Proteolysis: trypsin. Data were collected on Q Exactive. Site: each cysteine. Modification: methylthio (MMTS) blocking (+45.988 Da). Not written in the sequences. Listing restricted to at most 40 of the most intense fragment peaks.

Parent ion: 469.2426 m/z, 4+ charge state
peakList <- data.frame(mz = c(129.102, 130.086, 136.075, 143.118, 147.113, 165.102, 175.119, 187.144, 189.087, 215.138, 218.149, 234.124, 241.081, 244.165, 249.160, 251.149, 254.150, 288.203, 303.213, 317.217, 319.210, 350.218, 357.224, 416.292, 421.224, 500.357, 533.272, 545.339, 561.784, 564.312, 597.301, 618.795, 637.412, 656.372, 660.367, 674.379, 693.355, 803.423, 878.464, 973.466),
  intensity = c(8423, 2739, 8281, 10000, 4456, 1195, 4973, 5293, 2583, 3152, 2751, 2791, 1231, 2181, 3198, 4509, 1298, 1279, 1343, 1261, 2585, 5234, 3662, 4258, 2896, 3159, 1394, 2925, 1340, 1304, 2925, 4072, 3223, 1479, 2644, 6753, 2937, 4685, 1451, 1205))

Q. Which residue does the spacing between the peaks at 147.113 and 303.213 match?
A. The observed gap, 156.100, agrees with the residue mass of arginine (R), 156.101.

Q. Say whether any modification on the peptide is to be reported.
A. No reportable modification.

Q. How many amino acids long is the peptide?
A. Residue count: 15.

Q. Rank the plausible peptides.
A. VLHMLSENFEEEIRK
Confidence: very strong, 99%

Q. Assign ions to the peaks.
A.
* 147.113 = y1
* 303.213 = y2
* 416.292 = y3
* 545.339 = y4
* 674.379 = y5
* 803.423 = y6
* 597.301 = y9++
* 350.218 = b3
* 129.102 = y1-H2O
* 130.086 = y1-NH3
* 656.372 = y5-H2O

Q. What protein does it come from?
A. tRNA (32-2'-O)-methyltransferase regulator TRM732 (TRM732, Q03496), residues 947 to 961.

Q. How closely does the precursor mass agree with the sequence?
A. Expected m/z 469.2424; deviation +0.5 ppm.

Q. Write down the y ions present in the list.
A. y1, y2, y3, y4, y5, y6 and y9.

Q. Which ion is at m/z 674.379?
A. You are looking at y5 at m/z 674.379, which corresponds to the last 5 residues (EEIRK), charge 1+.